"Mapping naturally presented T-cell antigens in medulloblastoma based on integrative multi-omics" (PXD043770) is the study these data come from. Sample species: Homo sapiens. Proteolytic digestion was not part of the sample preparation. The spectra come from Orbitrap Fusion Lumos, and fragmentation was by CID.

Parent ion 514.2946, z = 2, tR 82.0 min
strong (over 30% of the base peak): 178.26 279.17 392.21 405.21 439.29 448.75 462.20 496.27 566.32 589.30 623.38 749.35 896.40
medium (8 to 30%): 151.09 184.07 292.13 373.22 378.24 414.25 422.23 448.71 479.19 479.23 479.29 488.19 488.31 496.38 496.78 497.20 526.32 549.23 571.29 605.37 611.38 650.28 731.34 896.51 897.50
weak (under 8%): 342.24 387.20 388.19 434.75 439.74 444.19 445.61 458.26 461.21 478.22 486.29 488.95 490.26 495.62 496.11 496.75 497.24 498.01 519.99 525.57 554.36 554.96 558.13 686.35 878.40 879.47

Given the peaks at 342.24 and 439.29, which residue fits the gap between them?
A residue mass of 97.05, that of proline (P), matches the observed gap of 97.05.

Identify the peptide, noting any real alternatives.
{"QYLPSPPLL": "99%"}

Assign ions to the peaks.
b2 at 292.13, y3 at 342.24, b3-H2O at 387.20, b3-NH3 at 388.19, b3 at 405.21, y4 at 439.29, y5 at 526.32, b5-H2O at 571.29, b5 at 589.30, y6-H2O at 605.37, y6 at 623.38, b6 at 686.35

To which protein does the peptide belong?
G protein-activated inward rectifier potassium channel 4 (KCNJ5, P48544), residues 378 to 386.

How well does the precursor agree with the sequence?
A theoretical m/z of 514.2948 puts the error at -0.3 ppm.